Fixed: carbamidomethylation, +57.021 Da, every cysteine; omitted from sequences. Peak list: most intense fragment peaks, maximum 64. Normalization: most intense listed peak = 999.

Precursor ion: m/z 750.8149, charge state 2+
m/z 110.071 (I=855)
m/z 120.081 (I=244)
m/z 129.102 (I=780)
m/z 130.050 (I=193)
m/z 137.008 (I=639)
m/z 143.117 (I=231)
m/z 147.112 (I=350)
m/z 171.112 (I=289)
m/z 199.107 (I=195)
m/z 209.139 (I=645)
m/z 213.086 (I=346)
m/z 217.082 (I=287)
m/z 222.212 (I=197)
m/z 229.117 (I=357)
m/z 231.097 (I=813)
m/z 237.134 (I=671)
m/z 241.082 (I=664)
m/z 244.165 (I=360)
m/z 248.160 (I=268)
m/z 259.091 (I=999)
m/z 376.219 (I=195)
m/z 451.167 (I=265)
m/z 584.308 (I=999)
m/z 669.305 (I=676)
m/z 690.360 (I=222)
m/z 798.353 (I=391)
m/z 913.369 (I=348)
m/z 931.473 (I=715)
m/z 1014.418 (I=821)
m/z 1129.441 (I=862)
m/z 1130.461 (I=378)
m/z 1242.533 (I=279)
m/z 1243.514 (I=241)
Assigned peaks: [(129.102, "y1-H2O"), (147.112, "y1"), (217.082, "int DT"), (229.117, "int LD"), (231.097, "a2"), (241.082, "b2-H2O"), (248.160, "y2"), (259.091, "b2"), (669.305, "y5"), (798.353, "y6"), (913.369, "y7"), (1014.418, "y8"), (1129.441, "y9"), (1242.533, "y10")]
Call: EELDTDEYEETK
Confidence in the match: 99%
Modified residues: none
Elemental formula: C62H93N13O30
Calculated monoisotopic mass: 1499.6151 Da
Explained intensity: 50%
Bonds covered: 8 of 11
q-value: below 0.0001
Measured neutral mass: 1499.615 Da

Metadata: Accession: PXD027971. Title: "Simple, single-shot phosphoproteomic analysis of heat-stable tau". Species in the dataset: Macaca mulatta and Rattus norvegicus. Sample details: material: dorsolateral prefrontal cortex; time: 19.5 years of age; age group: aged, low tau phosphorylation; extract: heat-stable fraction, total lysate (unenriched). Digest: trypsin. The mass spectrometer was Q Exactive.